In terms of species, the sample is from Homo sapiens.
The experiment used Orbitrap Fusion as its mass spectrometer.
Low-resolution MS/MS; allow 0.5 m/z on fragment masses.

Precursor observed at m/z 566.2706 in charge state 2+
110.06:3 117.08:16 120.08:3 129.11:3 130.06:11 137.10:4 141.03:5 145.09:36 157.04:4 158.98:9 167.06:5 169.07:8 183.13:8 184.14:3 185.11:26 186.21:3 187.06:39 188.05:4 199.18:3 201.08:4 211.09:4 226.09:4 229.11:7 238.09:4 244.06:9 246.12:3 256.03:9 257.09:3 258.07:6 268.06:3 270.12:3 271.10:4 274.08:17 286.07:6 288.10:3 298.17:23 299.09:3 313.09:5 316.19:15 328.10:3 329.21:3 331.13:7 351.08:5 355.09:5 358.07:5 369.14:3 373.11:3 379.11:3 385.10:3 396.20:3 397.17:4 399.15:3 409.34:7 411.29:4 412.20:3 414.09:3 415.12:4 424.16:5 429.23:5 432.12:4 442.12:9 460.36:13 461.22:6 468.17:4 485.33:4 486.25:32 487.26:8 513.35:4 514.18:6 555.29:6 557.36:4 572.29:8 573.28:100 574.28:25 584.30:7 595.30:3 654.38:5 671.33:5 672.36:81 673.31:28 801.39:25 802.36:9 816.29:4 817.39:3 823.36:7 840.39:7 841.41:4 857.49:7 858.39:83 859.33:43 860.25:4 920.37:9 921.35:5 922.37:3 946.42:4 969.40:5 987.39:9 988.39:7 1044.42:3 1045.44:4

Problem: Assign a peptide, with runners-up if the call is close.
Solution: SGEGEVSGLMR(+10)
Match probability: 99%

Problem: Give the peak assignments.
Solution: 117.08 (a(2)+); 145.09 (b(2)+); 167.06 (y(1)-H2O+); 185.11 (y(1)+); 246.12 (a(3)+); 256.03 (b(3)-H2O+); 274.08 (b(3)+); 298.17 (y(2)-H2O+); 313.09 (b(4)-H2O+); 316.19 (y(2)+); 331.13 (b(4)+); 429.23 (y(3)+); 442.12 (b(5)-H2O+); 486.25 (y(4)+); 487.26 (y(4)+ isotope); 555.29 (y(5)-H2O+); 573.28 (y(5)+); 574.28 (y(5)+ isotope); 654.38 (y(6)-H2O+); 672.36 (y(6)+); 673.31 (y(6)+ isotope); 801.39 (y(7)+); 802.36 (y(7)+ isotope); 816.29 (b(9)+); 840.39 (y(8)-H2O+); 858.39 (y(8)+); 859.33 (y(8)+ isotope); 987.39 (y(9)+); 988.39 (y(9)+ isotope); 1044.42 (y(10)+)

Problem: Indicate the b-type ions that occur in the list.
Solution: b2, b3, b4 and b9.

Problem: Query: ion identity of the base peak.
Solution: m/z 573.28 is due to y(5)+, that is, the last 5 residues (SGLMR), charge 1+.